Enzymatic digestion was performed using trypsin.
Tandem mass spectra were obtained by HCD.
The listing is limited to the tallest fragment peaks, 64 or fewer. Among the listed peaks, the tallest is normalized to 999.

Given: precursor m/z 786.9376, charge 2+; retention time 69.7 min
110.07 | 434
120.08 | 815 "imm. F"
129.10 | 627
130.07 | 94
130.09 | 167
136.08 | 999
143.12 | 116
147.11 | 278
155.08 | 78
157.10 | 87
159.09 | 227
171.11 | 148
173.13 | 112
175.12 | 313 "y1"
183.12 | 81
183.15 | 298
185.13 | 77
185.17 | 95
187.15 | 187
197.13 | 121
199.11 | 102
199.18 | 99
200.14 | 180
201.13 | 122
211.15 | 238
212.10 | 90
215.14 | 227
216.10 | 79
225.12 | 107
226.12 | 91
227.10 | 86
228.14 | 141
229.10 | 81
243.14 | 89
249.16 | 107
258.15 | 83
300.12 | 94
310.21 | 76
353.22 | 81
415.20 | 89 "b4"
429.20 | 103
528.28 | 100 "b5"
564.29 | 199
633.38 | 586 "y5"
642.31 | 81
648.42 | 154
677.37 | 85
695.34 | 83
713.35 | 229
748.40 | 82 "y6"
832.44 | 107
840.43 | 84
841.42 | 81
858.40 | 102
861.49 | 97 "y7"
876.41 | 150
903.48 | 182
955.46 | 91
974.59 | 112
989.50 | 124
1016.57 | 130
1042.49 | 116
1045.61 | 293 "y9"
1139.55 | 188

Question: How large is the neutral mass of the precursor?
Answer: 1571.861 Da, calculated as (m/z − 1.00728) × 2.

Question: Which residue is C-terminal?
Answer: Arginine (R).

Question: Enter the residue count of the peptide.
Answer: Number of residues: 14.

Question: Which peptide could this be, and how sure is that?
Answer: VSNNIALLDPFTLR
Posterior probability: 0.99
Alternatives: -
Apparently also in the isolation window: TPTEVNAYLINPSDYISAMQK, 3+, precursor 785.72. Ions: y1 147.11, b2 199.11, b4 429.20, y5 564.29, b6 642.31, y6 677.37, b7 713.35, y7 840.43, b8 876.41, y8 955.46, b9 989.50, y9 1042.49, y10 1139.55